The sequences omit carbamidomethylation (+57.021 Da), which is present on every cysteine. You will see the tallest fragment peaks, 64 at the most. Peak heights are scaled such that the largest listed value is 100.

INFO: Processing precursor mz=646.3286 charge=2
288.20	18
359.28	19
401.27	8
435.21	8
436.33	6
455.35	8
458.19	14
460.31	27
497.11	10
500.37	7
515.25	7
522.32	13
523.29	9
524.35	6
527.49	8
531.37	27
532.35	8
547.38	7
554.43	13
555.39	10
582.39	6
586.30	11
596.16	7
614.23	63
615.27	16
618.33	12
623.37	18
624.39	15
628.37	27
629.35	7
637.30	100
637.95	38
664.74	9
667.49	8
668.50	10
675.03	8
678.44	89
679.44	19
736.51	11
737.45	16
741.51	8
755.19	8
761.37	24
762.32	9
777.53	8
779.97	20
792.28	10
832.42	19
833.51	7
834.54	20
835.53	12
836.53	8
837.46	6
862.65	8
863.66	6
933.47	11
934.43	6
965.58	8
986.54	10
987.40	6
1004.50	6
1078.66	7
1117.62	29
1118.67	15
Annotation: y2 at 288.20, y3 at 359.28, y4 at 460.31, y5 at 531.37, y6 at 678.44, y7 at 777.53, y8 at 834.54, b5 at 458.19, b6 at 515.25, b7 at 614.23, b8 at 761.37, b9 at 832.42, b10 at 933.47, b11 at 1004.50, b12 at 1117.62, b11-H2O at 986.54, a7 at 586.30, y10++ or b6-H2O at 497.11, prec-H2O++ at 637.30, y5 iso1 at 532.35, b7 iso1 at 615.27, y6 iso1 at 679.44, b8 iso1 at 762.32, b9 iso1 at 833.51, y8 iso1 at 835.53, b10 iso1 at 934.43, b12 iso1 at 1118.67
Leading candidate: (pyro)-QMGGTGVFATAIR [near certain]
Modifications: cyclisation to pyroglutamate on the N-terminus
Elemental formula: C56H90N16O17S
Calculated mass: 1290.6391 Da
Backbone bonds with an ion: 8 of 12
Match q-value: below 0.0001
Protein match: Porphobilinogen deaminase (hemC, U1FB91)
Location: 50-62
Species: Cutibacterium granulosum
Stretches of unproven order: Q1-T5

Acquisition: organism=Cutibacterium granulosum DSM 20700. Proteins were proteolysed with trypsin. Instrument and fragmentation method: Orbitrap Fusion Lumos, CID. Fragments were measured at unit resolution, so match them within 0.5 m/z.